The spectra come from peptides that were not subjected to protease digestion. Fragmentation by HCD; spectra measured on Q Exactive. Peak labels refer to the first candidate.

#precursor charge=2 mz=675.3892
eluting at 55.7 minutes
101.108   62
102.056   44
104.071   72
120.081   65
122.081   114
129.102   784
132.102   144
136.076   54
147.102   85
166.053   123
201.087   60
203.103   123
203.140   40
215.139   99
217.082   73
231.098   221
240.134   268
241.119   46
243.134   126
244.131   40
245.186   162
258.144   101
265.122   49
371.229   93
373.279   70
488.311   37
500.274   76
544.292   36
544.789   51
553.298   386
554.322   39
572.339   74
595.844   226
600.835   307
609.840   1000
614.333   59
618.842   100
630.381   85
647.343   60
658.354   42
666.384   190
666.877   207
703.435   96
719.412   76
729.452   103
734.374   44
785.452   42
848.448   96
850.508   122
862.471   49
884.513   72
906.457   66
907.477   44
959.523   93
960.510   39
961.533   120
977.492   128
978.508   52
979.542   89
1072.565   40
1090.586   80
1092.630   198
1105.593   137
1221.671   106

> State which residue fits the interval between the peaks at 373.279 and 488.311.
A gap of 115.032 fits aspartate (D), residue mass 115.027.

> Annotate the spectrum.
132.102: y1 +L, 245.186: y2 +I, 373.279: y3 +K, 488.311: y4 +D, 703.435: y6 +SK, 850.508: y7 +F, 979.542: y8 +E, 1092.630: y9 +L, 1221.671: y10 +E, 258.144: b2 +KE, 371.229: b3 +L, 500.274: b4 +E, 647.343: b5 +F, 734.374: b6 +S, 862.471: b7 +K, 977.492: b8 +D, 1105.593: b9 +K, 553.298: b9++, 609.840: b10++ +I, 961.533: y8-H2O, 240.134: b2-H2O, 241.119: b2-NH3, 544.292: b9-H2O++, 544.789: b9-NH3++, 600.835: b10-H2O++, 101.108: a1, 666.384: precursor-H2O++, 666.877: precursor-NH3++, 215.139: EL-CO internal, 243.134: EL internal, 244.131: KD internal, 102.056: immonium E, 120.081: immonium F

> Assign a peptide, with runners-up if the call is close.
- KELEFSKDKIL, near certain, 99%

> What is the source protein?
ATP-dependent zinc metalloprotease YME1L1 (YME1L1, Q96TA2), residues 568 to 578.